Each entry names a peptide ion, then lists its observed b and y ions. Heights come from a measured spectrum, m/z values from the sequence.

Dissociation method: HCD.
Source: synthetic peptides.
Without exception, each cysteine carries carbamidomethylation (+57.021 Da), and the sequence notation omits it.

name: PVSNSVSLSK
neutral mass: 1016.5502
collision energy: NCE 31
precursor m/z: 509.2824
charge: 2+
质荷比,相对强度,归属
821.436,100,y8
197.128,37,b2
920.505,25,y9
234.145,10,y2
434.261,9,y4
734.404,9,y7
620.361,6,y6
147.113,6,y1
284.160,5,b3
533.329,4,y5
347.229,4,y3
485.235,2,b5
584.304,1,b6
671.336,1,b7
398.203,1,b4
871.452,1,b9
$$$$

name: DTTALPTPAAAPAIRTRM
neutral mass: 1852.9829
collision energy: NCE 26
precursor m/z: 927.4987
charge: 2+
质荷比,相对强度,归属
869.985,100,y17++
676.877,19,y13++
389.167,13,b4
502.251,7,b5
1352.747,6,y13
852.973,6,b17++
733.419,6,y14++
577.827,5,y11++
1154.646,3,y11
819.461,3,y16++
768.938,2,y15++
407.207,2,y3
1255.694,1,y12
318.130,1,b3
700.351,1,b7
$$$$

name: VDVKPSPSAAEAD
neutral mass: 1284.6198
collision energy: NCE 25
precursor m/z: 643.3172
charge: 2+
质荷比,相对强度,归属
205.082,100,y2
541.280,99,b11++
476.759,83,b10++
1081.552,80,b11
952.510,70,b10
881.473,65,b9
576.798,60,b12++
844.368,56,y9
660.284,38,y7
314.171,36,b3
215.103,34,b2
405.162,34,y4
441.240,31,b9++
134.045,29,y1
334.124,18,y3
$$$$

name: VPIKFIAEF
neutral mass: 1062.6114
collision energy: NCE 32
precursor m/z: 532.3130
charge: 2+
质荷比,相对强度,归属
166.086,100,y1
482.779,86,y8++
898.540,30,b8
754.413,28,y6
769.497,26,b7
867.497,24,y7
964.550,24,y8
197.128,20,b2
698.460,14,b6
585.376,11,b5
295.129,8,y2
366.166,5,y3
438.307,5,b4
310.213,4,b3
626.318,3,y5
449.773,2,b8++
385.252,2,b7++
479.250,1,y4
$$$$

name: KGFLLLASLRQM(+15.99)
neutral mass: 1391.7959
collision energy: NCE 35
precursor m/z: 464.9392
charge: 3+
质荷比,相对强度,归属
559.360,100,b5
650.329,68,y5
721.366,53,y6
446.276,48,b4
672.444,35,b6
450.213,28,y3
563.297,26,y4
166.053,9,y1
333.192,8,b3
834.450,7,y7
743.481,6,b7
325.668,5,y5++
550.353,4,b10++
294.112,3,y2
282.152,2,y4++
186.124,2,b2
830.513,2,b8
361.187,2,y6++
474.271,1,y8++
336.726,1,b6++
614.382,1,b11++
604.347,1,y10++
280.184,1,b5++
$$$$